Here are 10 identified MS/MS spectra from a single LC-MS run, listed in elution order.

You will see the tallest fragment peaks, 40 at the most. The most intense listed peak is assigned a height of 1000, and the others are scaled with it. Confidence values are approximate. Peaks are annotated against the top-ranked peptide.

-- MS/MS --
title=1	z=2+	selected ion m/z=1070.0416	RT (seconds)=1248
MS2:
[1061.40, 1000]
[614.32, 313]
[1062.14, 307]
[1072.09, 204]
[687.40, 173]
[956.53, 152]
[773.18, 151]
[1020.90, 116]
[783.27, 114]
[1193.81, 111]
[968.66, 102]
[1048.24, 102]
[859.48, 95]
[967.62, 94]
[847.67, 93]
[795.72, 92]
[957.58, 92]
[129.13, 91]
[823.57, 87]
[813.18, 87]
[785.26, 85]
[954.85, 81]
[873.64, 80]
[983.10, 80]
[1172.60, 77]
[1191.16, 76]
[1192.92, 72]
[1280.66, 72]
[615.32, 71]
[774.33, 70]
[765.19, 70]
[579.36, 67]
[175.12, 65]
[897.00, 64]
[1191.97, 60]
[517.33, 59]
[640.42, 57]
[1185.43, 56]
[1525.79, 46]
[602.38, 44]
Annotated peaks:
175.12,y1
602.38,y5
859.48,y7
1172.60,y10
1525.79,y13
614.32,b6
967.62,b9
1280.66,b12
129.13,a1
1061.40,precursor-H2O 2+
615.32,b6 isotope
Sequence: RGPTSDSHEALEKEVQSLR
Match confidence: fairly high
Runners-up: nothing close

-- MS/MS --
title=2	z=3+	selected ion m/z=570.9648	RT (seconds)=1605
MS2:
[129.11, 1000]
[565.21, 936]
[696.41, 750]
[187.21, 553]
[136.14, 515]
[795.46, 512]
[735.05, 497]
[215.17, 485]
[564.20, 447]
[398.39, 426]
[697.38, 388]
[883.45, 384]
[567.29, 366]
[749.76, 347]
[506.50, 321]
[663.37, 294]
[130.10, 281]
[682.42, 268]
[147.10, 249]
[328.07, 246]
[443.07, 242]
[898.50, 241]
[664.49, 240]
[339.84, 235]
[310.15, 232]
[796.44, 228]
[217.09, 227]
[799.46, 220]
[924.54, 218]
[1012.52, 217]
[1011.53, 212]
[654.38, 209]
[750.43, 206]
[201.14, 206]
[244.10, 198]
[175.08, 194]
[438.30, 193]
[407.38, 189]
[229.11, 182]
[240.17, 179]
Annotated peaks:
147.10,y1
310.15,y2
438.30,y3
567.29,y4
696.41,y5
795.46,y6
398.39,y6 2+
924.54,y7
1011.53,y8
506.50,y8 2+
735.05,y12 2+
129.11,y1-H2O
682.42,b6-H2O
215.17,a2
565.21,precursor-H2O 3+
136.14,Imm-Y
697.38,y5 isotope
796.44,y6 isotope
Sequence: ELKESLSEVEEKYK
Match confidence: high
Runners-up: nothing close

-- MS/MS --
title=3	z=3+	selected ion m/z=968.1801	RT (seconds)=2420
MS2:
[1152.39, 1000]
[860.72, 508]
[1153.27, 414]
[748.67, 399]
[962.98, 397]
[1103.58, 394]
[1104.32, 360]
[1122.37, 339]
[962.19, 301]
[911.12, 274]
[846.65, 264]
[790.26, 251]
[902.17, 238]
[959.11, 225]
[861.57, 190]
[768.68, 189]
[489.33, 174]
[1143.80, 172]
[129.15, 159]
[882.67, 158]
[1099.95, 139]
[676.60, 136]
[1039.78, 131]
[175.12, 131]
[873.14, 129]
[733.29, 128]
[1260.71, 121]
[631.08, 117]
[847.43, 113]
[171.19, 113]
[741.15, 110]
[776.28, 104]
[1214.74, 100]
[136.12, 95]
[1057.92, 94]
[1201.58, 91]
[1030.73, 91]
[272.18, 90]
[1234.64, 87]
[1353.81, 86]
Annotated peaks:
175.12,y1
676.60,y12 2+
741.15,y13 2+
882.67,y16 2+
1103.58,y20 2+
1152.39,y21 2+
768.68,y21 3+
911.12,y25 3+
776.28,b15 2+
1030.73,b20-H2O 2+ or y19-H2O 2+
1039.78,b20 2+ or y19 2+
962.19,precursor-H2O 3+
136.12,Imm-Y
Sequence: TALNSLPKEGKGPEERPSSVLSSLSYR
Match confidence: fairly high
Runners-up: nothing close

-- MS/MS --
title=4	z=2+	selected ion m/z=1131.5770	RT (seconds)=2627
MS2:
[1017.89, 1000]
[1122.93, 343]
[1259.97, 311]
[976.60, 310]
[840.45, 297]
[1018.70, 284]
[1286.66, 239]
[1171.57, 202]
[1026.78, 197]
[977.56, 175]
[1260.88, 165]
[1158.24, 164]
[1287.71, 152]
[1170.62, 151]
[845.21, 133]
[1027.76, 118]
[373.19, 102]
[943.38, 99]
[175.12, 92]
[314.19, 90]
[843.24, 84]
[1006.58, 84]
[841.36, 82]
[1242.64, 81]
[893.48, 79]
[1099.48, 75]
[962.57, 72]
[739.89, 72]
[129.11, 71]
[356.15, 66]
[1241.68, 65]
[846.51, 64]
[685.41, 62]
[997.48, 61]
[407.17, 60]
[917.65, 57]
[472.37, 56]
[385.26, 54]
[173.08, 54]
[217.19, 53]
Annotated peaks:
175.12,y1
373.19,y3
472.37,y4
976.60,y8
917.65,y17 2+
1017.89,y19 2+
1171.57,b12
1286.66,b13
846.51,b16 2+
356.15,y3-NH3
1122.93,precursor-H2O 2+
977.56,y8 isotope
1287.71,b13 isotope
Sequence: LDSLRAASQSAADYNQVVPTR
Match confidence: fairly high
Runners-up: nothing close

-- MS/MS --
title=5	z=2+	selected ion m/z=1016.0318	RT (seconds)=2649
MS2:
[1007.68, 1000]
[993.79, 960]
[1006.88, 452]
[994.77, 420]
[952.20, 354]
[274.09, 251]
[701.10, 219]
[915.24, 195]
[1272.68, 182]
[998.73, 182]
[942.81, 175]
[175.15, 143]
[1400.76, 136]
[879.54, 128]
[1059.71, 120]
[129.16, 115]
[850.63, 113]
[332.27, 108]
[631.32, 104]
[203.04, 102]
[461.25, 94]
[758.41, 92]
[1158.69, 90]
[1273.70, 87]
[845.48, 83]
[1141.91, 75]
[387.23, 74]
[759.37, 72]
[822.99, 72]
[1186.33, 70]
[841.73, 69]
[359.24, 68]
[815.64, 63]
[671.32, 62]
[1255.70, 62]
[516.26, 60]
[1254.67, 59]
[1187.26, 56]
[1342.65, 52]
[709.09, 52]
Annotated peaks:
332.27,y3
461.25,y4
845.48,y7
1158.69,y10
1272.68,y11
1400.76,y12
701.10,y12 2+
758.41,y13 2+
822.99,y14 2+
879.54,y15 2+
915.24,y16 2+
203.04,b2
274.09,b3
387.23,b4
516.26,b5
631.32,b6
759.37,b7
1342.65,b12
850.63,b15 2+
129.16,y1-H2O
671.32,y6-H2O
1254.67,y11-H2O
1255.70,y11-NH3
175.15,a2
359.24,a4
1006.88,precursor-H2O 2+
1273.70,y11 isotope
Sequence: MAALEDKNSLLREVENAK
Match confidence: high
Runners-up: nothing close

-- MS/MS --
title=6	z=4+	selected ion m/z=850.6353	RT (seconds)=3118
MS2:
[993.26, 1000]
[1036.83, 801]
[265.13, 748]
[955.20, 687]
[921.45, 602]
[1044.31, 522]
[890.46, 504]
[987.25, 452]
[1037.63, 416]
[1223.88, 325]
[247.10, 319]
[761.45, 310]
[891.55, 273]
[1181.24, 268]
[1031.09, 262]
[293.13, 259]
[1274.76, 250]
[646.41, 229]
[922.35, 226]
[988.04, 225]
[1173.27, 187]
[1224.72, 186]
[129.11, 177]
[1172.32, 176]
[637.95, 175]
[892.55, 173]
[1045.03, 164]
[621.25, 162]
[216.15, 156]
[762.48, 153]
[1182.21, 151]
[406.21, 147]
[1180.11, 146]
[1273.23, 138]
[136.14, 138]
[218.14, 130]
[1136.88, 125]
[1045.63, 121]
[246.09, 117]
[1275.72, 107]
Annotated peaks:
218.14,y2
646.41,y6
761.45,y7
890.46,y8
1274.76,y12
637.95,y12 2+
1044.31,y20 2+
1136.88,y22 2+
1180.11,y23 2+
1223.88,y24 2+
1273.23,y25 2+
921.45,y27 3+
955.20,y28 3+
993.26,y29 3+
1036.83,y30 3+
293.13,b2
129.11,y1-H2O
406.21,b3-H2O
621.25,b5-H2O
265.13,a2
136.14,Imm-Y
762.48,y7 isotope
891.55,y8 isotope
1275.72,y12 isotope
Sequence: EYMNTSEVSSGKPVSSHCDSPSSIEDSLDLAK
Match confidence: fairly high
Runners-up: nothing close

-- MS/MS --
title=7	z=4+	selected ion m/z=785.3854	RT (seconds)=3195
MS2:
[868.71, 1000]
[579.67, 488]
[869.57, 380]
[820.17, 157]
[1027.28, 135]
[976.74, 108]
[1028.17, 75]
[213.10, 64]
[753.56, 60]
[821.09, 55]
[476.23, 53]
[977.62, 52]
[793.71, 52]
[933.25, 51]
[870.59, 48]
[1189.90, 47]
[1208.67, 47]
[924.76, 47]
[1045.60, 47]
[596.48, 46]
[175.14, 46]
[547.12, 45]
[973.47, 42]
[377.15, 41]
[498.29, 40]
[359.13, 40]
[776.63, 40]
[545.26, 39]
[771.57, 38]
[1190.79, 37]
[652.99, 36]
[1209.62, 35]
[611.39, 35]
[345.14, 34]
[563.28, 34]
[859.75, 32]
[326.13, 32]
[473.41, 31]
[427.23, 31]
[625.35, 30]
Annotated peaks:
175.14,y1
473.41,y4
1045.60,y9
1208.67,y10
771.57,y13 2+
820.17,y14 2+
868.71,y15 2+
579.67,y15 3+
933.25,y16 2+
976.74,y17 2+
1027.28,y18 2+
1189.90,y21 2+
377.15,b4
476.23,b5
563.28,b6
973.47,b10
359.13,b4-H2O
545.26,b6-H2O
1209.62,y10 isotope
Sequence: MSSAVSPTPDITSEPPGYIYSSNFHAVKR
Match confidence: high
Runners-up: nothing close

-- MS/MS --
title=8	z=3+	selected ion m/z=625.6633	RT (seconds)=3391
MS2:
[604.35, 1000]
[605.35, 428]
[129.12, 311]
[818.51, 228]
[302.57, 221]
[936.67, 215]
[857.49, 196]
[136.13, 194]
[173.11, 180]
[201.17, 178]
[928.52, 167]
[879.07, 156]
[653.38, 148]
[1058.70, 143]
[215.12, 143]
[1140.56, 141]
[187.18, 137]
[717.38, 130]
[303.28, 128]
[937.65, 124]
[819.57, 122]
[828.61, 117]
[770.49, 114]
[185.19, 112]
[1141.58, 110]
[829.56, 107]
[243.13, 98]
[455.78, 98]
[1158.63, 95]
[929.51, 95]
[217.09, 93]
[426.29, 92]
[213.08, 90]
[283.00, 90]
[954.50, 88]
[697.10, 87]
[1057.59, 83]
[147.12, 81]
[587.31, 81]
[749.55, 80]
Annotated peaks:
604.35,y5
818.51,y7
770.49,b8
857.49,b9
928.52,b10
1057.59,b11
1158.63,b12
455.78,b10-H2O 2+
1140.56,b12-H2O
201.17,a2
587.31,y5-NH3 or y17 3+
717.38,y6 or y14 2+
605.35,y5 isotope
819.57,y7 isotope
1141.58,b12-H2O isotope
Sequence: DIRGLASGSAETLPANFR
Match confidence: fairly high
Runners-up: nothing close

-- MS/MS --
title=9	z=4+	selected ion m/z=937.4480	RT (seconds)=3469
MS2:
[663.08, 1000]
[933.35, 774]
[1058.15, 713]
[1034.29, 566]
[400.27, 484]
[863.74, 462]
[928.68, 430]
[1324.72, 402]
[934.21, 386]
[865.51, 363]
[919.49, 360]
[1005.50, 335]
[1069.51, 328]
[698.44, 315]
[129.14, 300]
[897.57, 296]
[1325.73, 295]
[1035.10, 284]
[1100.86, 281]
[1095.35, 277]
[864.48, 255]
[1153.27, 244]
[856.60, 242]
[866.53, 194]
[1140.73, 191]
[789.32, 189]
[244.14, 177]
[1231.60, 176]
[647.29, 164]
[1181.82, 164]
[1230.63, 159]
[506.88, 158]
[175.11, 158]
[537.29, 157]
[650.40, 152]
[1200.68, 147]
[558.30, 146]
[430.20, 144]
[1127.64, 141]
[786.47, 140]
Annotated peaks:
175.11,y1
400.27,y4
537.29,y5
650.40,y6
865.51,y9
506.88,y10 2+
1069.51,y11
1140.73,y12
1324.72,y14
663.08,y14 2+
698.44,y15 2+
1005.50,y30 3+
1034.29,y31 3+
1058.15,y32 3+
1100.86,y33 3+
1153.27,y35 3+
647.29,b7
430.20,b5-H2O
558.30,b6-H2O
866.53,y9 isotope
1325.73,y14 isotope
Sequence: AAFGTQASDSGSTDSLQEKPMEIAPSAGFGGTLHPGAR
Match confidence: fairly high
Runners-up: nothing close

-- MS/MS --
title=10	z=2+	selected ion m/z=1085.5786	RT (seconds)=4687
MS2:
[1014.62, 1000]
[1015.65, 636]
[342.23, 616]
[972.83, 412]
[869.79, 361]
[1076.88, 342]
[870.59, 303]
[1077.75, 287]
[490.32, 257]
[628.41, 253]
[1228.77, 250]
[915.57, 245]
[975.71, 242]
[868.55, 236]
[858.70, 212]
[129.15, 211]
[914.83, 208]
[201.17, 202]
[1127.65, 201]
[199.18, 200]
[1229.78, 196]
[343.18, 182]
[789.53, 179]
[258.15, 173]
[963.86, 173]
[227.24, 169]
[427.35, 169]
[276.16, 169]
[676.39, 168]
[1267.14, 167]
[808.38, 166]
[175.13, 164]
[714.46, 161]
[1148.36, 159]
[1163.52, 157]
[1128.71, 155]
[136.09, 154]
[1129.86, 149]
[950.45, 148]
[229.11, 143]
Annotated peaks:
276.16,y2
490.32,y4
676.39,y6
789.53,y7
1014.62,y9
1127.65,y10
1228.77,y11
858.70,y15 2+
972.83,y17 2+
227.24,b2
342.23,b3
129.15,y1-H2O
258.15,y2-H2O
199.18,a2
427.35,a4
1076.88,precursor-H2O 2+
1015.65,y9 isotope
1128.71,y10 isotope
1229.78,y11 isotope
Sequence: LLDINDEETLPKLADTLEK
Match confidence: high
Runners-up: nothing close

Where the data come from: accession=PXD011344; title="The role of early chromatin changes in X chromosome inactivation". The specimen is from Mus musculus. The study examines the order of chromatin and transcription changes during X chromosome loss of activity, induced by doxycycline-driven Xist expression in female mouse embryonic stem cells. To find HDAC3 interaction partners, anti-FLAG immunoprecipitations from endogenously 3xFLAG-tagged HDAC3 cells were compared with untagged parental cells by label-free mass spectrometry, in five replicates each. The sample: strain: TX1072 female embryonic stem cell line or derived clone; material: embryonic stem cell nuclear extract; extract: anti-FLAG immunoprecipitation, on-bead digest. Proteins were digested with trypsin. The instrument in this experiment was Orbitrap Fusion; ions were fragmented by HCD. Expect fragment mass errors of up to 0.5 m/z.